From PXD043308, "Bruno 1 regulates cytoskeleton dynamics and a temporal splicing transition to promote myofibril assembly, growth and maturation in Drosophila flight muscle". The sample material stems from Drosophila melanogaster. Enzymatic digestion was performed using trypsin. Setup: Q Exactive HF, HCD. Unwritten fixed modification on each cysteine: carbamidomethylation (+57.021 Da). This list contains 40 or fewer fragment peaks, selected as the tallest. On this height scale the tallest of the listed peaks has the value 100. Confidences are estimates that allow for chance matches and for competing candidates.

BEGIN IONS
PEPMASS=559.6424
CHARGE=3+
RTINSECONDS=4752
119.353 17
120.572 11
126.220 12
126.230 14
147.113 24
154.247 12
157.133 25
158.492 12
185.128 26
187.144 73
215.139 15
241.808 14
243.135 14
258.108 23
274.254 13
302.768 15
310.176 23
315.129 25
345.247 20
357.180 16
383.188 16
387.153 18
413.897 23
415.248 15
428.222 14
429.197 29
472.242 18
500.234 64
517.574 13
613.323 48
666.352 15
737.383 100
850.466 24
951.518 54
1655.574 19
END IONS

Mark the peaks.
147.113 y1 +K, 310.176 y2 +Y, 666.352 y5 +NEL, 737.383 y6 +A, 850.466 y7 +L, 951.518 y8 +T, 185.128 b2 +IA, 500.234 b5 +ADE, 613.323 b6 +L, 157.133 a2, 472.242 a5, 187.144 int(IT-28), 215.139 int(IT), 243.135 int(EL), 258.108 int(AAD), 315.129 int(ANE), 387.153 int(AADE), 429.197 int(ADEL)

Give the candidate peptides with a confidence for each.
* IAADELITLANELYK [secure, 99%]

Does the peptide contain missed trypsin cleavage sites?
Missed sites: 0.

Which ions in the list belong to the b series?
b2, b5 and b6.